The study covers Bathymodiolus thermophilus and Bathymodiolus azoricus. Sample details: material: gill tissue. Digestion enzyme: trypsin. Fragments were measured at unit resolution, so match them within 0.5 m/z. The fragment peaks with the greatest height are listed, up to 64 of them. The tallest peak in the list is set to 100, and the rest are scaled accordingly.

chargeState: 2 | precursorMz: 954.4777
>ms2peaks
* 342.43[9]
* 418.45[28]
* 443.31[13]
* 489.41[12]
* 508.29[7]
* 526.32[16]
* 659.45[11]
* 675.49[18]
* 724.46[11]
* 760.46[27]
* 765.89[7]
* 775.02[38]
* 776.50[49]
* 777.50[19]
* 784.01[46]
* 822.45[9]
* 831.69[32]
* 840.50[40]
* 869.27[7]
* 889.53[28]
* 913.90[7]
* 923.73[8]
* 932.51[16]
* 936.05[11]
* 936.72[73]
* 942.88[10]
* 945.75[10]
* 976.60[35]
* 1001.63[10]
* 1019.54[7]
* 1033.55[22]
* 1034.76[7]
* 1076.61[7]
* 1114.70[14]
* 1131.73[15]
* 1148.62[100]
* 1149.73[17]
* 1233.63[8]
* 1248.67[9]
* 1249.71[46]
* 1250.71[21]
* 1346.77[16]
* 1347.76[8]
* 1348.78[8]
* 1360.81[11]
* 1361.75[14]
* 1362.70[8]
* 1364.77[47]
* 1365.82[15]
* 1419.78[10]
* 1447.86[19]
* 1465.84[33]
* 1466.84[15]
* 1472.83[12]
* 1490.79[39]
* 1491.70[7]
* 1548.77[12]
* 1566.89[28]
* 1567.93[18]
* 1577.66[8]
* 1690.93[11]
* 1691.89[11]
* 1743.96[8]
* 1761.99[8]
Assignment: DIITTDTN[Deamidated]GSITDAASLAK
Est. probability: 98%
Modified residues: deamidation on N8; Mass error: +1.9 ppm; Bonds covered: 16 of 18; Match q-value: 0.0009; Stretches of unproven order: D1-I2, D13-A14
Assigned peaks: 1148.62 is y12, 776.50 is y8, 1364.77 is y14, 1249.71 is y13, 784.01 is y16^2, 840.50 is y17^2, 1490.79 is b15, 775.02 is y16-H2O^2, 976.60 is y10, 1465.84 is y15, 831.69 is y17-H2O^2, 1566.89 is y16, 889.53 is y9, 418.45 is y4, 760.46 is b7, 1033.55 is y11, 1250.71 is y13 M+1, 777.50 is y8 M+1, 1447.86 is y15-H2O, 675.49 is y7, 1567.93 is y16 M+1, 1149.73 is y12 M+1, 1346.77 is y14-H2O, 932.51 is b9, 526.32 is b5-H2O, 1131.73 is y12-NH3, 1365.82 is y14 M+1, 1466.84 is y15 M+1, 1114.70 is b11-H2O, 443.31 is b4, 489.41 is y5, 1472.83 is b15-H2O, 1548.77 is y16-H2O, 1691.89 is b17 M+1, 659.45 is b6, 724.46 is y15-H2O^2, 1690.93 is b17, 945.75 is precursor-H2O^2, 1419.78 is b14, 342.43 is b3, 1577.66 is b16, 1743.96 is b18-H2O, 1761.99 is b18, 1233.63 is b12, 508.29 is y11-H2O^2, 1019.54 is b10, 1491.70 is b15 M+1